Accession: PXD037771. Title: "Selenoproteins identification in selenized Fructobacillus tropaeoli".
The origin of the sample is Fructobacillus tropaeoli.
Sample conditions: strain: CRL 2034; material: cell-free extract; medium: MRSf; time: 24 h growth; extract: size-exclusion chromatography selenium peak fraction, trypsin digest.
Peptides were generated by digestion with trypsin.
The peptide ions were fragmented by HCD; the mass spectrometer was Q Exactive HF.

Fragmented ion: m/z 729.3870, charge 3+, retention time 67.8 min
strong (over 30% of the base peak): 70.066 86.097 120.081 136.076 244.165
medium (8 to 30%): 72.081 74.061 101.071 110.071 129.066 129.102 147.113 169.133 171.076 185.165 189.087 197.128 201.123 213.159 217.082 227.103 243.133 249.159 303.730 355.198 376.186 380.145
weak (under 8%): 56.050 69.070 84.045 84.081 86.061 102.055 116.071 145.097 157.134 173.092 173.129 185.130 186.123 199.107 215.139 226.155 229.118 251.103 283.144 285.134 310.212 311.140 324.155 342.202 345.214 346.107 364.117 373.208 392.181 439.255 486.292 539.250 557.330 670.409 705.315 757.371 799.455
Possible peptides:
1. VLESM[Oxidation]EFPEPVIELAIEPK (confidence 0.90)
Elemental formula: C100H160N20O32S
Monoisotopic mass: 2185.1228 Da
Bonds covered: 10 of 18
Precursor neutral mass: 2185.139 Da
Residues the ladder does not order: V1-L2, S4-E6, F7-I12
Matched peaks: 86.097 -> immonium L/I; 70.066 -> immonium P; 244.165 -> y(2); 120.081 -> immonium F; 217.082 -> internal ES; 72.081 -> immonium V; 169.133 -> internal PV-CO; 74.061 -> y(1)^2+; 197.128 -> internal PV; 227.103 -> internal PE; 189.087 -> internal ES-CO; 129.102 -> y(1)-H2O; 185.165 -> a(2); 147.113 -> y(1); 243.133 -> internal LE; 355.198 -> y(3)-H2O; 213.159 -> b(2); 84.081 -> immonium K-NH3; 226.155 -> y(2)-H2O; 84.045 -> immonium E-H2O; 199.107 -> internal PE-CO; 557.330 -> y(5); 102.055 -> immonium E; 215.139 -> internal LE-CO; 185.130 -> internal LA; 670.409 -> y(6); 439.255 -> internal EPVI; 799.455 -> y(7); 486.292 -> y(4); 157.134 -> internal LA-CO; 364.117 -> internal ESM[Oxidation]; 342.202 -> b(3); 705.315 -> b(6); 373.208 -> y(3); 310.212 -> internal PVI; 324.155 -> internal PEP; 346.107 -> internal ESM[Oxidation]-H2O